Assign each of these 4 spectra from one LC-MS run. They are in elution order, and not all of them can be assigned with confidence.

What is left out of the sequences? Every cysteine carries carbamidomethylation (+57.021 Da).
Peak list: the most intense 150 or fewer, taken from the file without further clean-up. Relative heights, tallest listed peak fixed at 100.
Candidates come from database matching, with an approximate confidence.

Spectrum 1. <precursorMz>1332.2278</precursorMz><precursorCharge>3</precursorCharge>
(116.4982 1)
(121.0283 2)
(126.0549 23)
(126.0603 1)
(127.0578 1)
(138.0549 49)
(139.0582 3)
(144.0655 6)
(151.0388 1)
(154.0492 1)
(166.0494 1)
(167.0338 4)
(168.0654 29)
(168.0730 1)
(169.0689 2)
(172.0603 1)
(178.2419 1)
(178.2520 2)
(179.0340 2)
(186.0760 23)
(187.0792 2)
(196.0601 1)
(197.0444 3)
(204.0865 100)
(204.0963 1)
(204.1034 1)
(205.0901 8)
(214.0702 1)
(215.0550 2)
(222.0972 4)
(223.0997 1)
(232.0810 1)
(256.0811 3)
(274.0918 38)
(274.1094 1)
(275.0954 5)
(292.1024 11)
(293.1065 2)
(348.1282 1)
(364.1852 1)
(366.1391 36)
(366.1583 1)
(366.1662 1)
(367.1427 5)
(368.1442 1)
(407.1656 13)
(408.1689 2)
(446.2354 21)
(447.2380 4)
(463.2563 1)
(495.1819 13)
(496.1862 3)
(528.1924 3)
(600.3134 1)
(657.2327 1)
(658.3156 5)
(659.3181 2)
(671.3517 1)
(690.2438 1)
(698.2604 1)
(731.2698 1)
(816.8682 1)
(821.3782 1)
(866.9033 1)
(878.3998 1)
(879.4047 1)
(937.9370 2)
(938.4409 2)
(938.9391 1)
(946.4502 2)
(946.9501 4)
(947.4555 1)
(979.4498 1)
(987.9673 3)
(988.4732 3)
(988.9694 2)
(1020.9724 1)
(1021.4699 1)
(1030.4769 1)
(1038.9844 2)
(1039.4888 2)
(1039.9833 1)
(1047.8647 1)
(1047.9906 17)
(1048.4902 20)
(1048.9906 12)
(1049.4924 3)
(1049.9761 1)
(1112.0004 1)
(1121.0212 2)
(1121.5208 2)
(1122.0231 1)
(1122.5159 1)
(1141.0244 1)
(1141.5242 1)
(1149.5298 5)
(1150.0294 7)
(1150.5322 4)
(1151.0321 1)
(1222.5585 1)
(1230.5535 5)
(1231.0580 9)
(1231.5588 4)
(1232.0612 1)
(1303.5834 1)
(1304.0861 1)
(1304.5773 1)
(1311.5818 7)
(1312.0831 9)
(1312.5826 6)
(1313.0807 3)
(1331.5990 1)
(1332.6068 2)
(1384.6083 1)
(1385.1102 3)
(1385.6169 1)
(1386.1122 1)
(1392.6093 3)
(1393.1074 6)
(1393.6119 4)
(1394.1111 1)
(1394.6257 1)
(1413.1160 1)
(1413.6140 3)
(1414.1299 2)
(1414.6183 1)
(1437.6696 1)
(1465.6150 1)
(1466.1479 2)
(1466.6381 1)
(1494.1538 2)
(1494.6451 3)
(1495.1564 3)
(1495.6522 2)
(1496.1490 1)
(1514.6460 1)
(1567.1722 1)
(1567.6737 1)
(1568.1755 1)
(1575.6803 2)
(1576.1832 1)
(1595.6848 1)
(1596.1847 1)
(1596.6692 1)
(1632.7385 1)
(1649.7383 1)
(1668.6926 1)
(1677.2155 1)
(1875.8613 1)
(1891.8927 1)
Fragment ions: 446.2354: y4+, 658.3156: y6+, 821.3782: y7+, 878.3998: y8+, 979.4498: y9+, 364.1852: b3+, 600.3134: b5+, 671.3517: b6+, 138.0549: HexNAc fragment oxonium, 144.0655: HexNAc fragment oxonium, 168.0654: HexNAc-2H2O oxonium, 186.0760: HexNAc-H2O oxonium, 204.0865: HexNAc oxonium, 274.0918: NeuAc-H2O oxonium, 292.1024: NeuAc oxonium, 366.1391: HexHexNAc oxonium, 528.1924: Hex2HexNAc oxonium, 657.2327: HexHexNAcNeuAc oxonium, 946.4502: Y0++, 1047.9906: Y1++, 1121.0212: Y1+Fuc++, 1149.5298: Y2++, 1230.5535: Y3++, 1311.5818: Y4++, 1392.6093: Y5++, 1891.8927: Y0+, 139.0582: HexNAc fragment oxonium M+1, 169.0689: HexNAc-2H2O oxonium M+1, 187.0792: HexNAc-H2O oxonium M+1, 205.0901: HexNAc oxonium M+1, 275.0954: NeuAc-H2O oxonium M+1, 293.1065: NeuAc oxonium M+1, 367.1427: HexHexNAc oxonium M+1, 368.1442: HexHexNAc oxonium M+2, 447.2380: y4+ M+1, 659.3181: y6+ M+1, 879.4047: y8+ M+1, 946.9501: Y0++ M+1, 947.4555: Y0++ M+2, 1048.4902: Y1++ M+1, 1048.9906: Y1++ M+2, 1049.4924: Y1++ M+3, 1121.5208: Y1+Fuc++ M+1, 1122.0231: Y1+Fuc++ M+2, 1122.5159: Y1+Fuc++ M+3, 1150.0294: Y2++ M+1, 1150.5322: Y2++ M+2, 1151.0321: Y2++ M+3, 1231.0580: Y3++ M+1, 1231.5588: Y3++ M+2, 1232.0612: Y3++ M+3, 1312.0831: Y4++ M+1, 1312.5826: Y4++ M+2, 1313.0807: Y4++ M+3, 1393.1074: Y5++ M+1, 1393.6119: Y5++ M+2, 1394.1111: Y5++ M+3
Proposed peptide: TVYVHAN(HexNAc5Hex4Fuc1NeuAc1)QTGYPDPSSR with an M+2 precursor
Probability correct: 0.90
Alternative assignments: none
Mods: an N-glycan of composition HexNAc5Hex4Fuc1NeuAc1 on N7
Calculated mass: 3991.6475 Da
Species: Homo sapiens

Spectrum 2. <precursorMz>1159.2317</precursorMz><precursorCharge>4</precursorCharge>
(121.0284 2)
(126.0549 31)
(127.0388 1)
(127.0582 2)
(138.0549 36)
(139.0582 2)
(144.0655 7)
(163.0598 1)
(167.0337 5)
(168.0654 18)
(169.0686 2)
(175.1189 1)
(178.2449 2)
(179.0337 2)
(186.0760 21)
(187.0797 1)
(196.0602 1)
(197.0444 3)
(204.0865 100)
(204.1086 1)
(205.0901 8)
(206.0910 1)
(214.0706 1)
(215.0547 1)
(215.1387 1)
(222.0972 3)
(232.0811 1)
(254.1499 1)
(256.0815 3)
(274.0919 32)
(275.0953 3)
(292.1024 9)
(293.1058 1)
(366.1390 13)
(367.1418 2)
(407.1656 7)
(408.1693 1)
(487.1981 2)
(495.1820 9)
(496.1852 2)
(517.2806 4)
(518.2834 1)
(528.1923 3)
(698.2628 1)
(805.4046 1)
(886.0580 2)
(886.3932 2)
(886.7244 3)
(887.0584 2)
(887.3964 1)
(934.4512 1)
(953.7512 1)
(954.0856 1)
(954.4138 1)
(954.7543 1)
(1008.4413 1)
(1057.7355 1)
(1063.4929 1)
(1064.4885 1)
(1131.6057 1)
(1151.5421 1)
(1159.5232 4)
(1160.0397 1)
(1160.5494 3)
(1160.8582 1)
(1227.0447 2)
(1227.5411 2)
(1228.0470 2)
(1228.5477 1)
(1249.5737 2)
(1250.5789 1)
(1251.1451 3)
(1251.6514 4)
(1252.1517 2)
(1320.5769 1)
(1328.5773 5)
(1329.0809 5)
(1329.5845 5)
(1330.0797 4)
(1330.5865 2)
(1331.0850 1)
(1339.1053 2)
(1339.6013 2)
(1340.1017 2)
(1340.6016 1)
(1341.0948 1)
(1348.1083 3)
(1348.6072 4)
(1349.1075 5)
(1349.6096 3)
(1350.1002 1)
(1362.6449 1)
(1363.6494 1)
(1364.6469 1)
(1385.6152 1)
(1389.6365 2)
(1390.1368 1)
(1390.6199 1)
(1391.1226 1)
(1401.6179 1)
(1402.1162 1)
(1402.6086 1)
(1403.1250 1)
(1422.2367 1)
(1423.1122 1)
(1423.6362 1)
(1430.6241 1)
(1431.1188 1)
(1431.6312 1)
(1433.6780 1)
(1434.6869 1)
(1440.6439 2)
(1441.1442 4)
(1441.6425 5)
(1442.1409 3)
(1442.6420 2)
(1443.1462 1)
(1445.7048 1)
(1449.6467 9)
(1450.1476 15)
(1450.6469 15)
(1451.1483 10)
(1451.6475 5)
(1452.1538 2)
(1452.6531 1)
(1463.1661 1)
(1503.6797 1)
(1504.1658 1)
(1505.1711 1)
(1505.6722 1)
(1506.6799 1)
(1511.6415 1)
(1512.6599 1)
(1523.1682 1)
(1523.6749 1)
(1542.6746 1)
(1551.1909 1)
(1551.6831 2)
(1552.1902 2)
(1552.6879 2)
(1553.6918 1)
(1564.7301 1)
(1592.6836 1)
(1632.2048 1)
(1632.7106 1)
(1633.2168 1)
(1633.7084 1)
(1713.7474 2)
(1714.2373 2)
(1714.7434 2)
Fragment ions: 517.2806: y4+, 934.4512: y7+, 1249.5737: y9+, 1362.6449: y10+, 1433.6780: y11+, 1227.0447: y20++, 138.0549: HexNAc fragment oxonium, 144.0655: HexNAc fragment oxonium, 168.0654: HexNAc-2H2O oxonium, 186.0760: HexNAc-H2O oxonium, 204.0865: HexNAc oxonium, 274.0919: NeuAc-H2O oxonium, 292.1024: NeuAc oxonium, 366.1390: HexHexNAc oxonium, 528.1923: Hex2HexNAc oxonium, 1348.1083: Y0++, 1449.6467: Y1++, 1632.2048: Y3++, 254.1499: int. PGV, 139.0582: HexNAc fragment oxonium M+1, 169.0686: HexNAc-2H2O oxonium M+1, 187.0797: HexNAc-H2O oxonium M+1, 205.0901: HexNAc oxonium M+1, 206.0910: HexNAc oxonium M+2, 275.0953: NeuAc-H2O oxonium M+1, 293.1058: NeuAc oxonium M+1, 367.1418: HexHexNAc oxonium M+1, 518.2834: y4+ M+1, 1227.5411: y20++ M+1, 1228.0470: y20++ M+2, 1228.5477: y20++ M+3, 1250.5789: y9+ M+1, 1348.6072: Y0++ M+1, 1349.1075: Y0++ M+2, 1349.6096: Y0++ M+3, 1363.6494: y10+ M+1, 1364.6469: y10+ M+2, 1434.6869: y11+ M+1, 1450.1476: Y1++ M+1, 1450.6469: Y1++ M+2, 1451.1483: Y1++ M+3, 1632.7106: Y3++ M+1, 1633.2168: Y3++ M+2, 1633.7084: Y3++ M+3
Proposed peptide: ELPGVCNETMMALWEECKPCLK plus an N-glycan near 1939 Da; its composition is open
Probability correct: 0.90
Alternative assignments: none

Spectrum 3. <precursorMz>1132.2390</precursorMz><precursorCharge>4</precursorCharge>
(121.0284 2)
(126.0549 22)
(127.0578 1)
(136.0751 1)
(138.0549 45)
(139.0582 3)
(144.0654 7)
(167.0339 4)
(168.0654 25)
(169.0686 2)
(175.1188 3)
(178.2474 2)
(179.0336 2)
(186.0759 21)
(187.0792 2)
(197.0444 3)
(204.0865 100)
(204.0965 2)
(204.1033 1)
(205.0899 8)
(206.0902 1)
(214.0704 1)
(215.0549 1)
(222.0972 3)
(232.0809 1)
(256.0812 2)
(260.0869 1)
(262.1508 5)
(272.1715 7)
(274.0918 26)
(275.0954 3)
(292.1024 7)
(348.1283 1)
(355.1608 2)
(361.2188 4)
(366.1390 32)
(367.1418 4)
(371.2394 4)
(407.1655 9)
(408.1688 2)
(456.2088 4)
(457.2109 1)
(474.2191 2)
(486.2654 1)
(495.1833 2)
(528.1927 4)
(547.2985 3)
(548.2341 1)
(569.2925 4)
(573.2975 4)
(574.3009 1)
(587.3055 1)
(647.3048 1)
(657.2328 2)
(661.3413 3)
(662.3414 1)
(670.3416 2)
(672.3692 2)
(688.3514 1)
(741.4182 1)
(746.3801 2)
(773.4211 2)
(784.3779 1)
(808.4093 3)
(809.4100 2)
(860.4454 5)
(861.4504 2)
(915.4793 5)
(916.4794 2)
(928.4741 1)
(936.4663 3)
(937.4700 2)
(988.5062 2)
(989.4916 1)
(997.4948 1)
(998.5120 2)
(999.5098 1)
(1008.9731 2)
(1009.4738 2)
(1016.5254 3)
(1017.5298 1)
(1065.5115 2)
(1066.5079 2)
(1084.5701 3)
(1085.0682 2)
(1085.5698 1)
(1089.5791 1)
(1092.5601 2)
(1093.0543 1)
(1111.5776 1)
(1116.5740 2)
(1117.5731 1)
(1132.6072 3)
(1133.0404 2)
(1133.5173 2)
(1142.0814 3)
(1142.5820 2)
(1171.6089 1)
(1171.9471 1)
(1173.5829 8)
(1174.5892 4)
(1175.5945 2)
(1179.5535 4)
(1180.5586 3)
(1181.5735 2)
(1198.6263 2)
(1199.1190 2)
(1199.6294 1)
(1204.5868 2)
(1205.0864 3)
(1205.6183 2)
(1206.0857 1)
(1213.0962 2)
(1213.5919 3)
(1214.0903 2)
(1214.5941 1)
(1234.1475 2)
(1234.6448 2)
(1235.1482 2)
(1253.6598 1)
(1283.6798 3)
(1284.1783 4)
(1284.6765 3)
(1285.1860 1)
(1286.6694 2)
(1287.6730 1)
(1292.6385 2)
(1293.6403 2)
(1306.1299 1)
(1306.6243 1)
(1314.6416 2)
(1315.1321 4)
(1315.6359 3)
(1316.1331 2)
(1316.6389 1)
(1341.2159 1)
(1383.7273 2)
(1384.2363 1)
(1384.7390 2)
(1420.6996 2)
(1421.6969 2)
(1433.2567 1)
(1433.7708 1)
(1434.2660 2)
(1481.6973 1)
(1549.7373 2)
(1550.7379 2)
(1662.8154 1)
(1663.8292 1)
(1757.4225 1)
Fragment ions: 175.1188: y1+, 262.1508: y2+, 361.2188: y3+, 547.2985: y4+, 661.3413: y5+, 808.4093: y6+, 936.4663: y7+, 1065.5115: y8+, 1179.5535: y9+, 1292.6385: y10+, 1420.6996: y11+, 1549.7373: y12+, 1662.8154: y13+, 138.0549: HexNAc fragment oxonium, 144.0654: HexNAc fragment oxonium, 168.0654: HexNAc-2H2O oxonium, 186.0759: HexNAc-H2O oxonium, 204.0865: HexNAc oxonium, 274.0918: NeuAc-H2O oxonium, 292.1024: NeuAc oxonium, 366.1390: HexHexNAc oxonium, 528.1927: Hex2HexNAc oxonium, 657.2328: HexHexNAcNeuAc oxonium, 1213.0962: Y0++, 1314.6416: Y1++, 139.0582: HexNAc fragment oxonium M+1, 169.0686: HexNAc-2H2O oxonium M+1, 187.0792: HexNAc-H2O oxonium M+1, 205.0899: HexNAc oxonium M+1, 275.0954: NeuAc-H2O oxonium M+1, 367.1418: HexHexNAc oxonium M+1, 662.3414: y5+ M+1, 809.4100: y6+ M+1, 937.4700: y7+ M+1, 1066.5079: y8+ M+1, 1180.5586: y9+ M+1, 1213.5919: Y0++ M+1, 1214.0903: Y0++ M+2, 1214.5941: Y0++ M+3, 1293.6403: y10+ M+1, 1315.1321: Y1++ M+1, 1315.6359: Y1++ M+2, 1316.1331: Y1++ M+3, 1421.6969: y11+ M+1, 1550.7379: y12+ M+1, 1663.8292: y13+ M+1
Proposed peptide: M(ox)LNTSSLLEQLNEQFNWVSR, glycosylated (about 2101 Da of glycan, composition uncertain)
Probability correct: 0.90
Alternative assignments: none

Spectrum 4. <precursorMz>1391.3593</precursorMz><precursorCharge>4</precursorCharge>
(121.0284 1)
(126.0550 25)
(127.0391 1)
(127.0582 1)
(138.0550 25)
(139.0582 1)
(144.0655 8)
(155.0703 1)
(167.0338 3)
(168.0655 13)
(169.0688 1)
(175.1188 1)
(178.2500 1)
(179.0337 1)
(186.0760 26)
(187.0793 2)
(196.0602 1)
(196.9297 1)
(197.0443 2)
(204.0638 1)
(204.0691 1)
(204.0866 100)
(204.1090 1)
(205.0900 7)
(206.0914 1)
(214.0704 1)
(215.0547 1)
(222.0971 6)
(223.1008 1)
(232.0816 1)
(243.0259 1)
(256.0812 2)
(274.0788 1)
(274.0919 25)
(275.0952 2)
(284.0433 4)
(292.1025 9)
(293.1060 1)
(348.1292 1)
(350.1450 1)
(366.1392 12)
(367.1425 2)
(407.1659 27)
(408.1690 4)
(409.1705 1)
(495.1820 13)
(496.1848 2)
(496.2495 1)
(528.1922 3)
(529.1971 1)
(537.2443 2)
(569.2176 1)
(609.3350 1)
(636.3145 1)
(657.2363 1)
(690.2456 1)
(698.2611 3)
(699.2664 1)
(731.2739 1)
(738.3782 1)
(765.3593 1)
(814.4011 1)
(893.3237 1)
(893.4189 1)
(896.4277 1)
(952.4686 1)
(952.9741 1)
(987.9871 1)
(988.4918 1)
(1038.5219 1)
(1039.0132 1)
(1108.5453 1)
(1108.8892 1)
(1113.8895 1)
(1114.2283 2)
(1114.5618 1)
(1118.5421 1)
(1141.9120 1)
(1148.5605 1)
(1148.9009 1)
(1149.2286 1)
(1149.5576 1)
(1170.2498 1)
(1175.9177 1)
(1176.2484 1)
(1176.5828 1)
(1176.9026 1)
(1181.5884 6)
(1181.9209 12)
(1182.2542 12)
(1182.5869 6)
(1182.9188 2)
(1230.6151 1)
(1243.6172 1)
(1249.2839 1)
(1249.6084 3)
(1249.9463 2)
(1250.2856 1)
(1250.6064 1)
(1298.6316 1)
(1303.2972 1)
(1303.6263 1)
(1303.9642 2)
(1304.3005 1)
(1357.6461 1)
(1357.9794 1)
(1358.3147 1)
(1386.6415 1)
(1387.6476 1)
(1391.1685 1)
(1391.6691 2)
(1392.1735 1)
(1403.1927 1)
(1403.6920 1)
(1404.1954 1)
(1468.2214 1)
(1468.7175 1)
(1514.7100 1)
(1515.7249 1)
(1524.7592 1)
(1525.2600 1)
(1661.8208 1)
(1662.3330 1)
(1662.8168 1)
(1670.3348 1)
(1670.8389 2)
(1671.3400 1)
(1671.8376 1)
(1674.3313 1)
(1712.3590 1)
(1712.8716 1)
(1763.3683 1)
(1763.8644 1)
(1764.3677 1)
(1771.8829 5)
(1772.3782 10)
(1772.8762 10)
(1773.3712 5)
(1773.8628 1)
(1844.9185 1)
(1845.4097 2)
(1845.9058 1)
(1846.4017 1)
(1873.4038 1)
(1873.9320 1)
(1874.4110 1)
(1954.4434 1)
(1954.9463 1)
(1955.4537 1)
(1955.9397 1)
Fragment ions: none
Proposed peptide: no reliable match

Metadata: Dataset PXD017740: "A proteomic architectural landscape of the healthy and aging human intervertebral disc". The specimen is from Homo sapiens. The sample: material: intervertebral disc; extract: 4M guanidine hydrochloride extract, tryptic peptides; fraction: high pH reversed-phase fraction 2. The protein sample was treated with trypsin for digestion. Instrument: Orbitrap Fusion Lumos; fragmentation: HCD.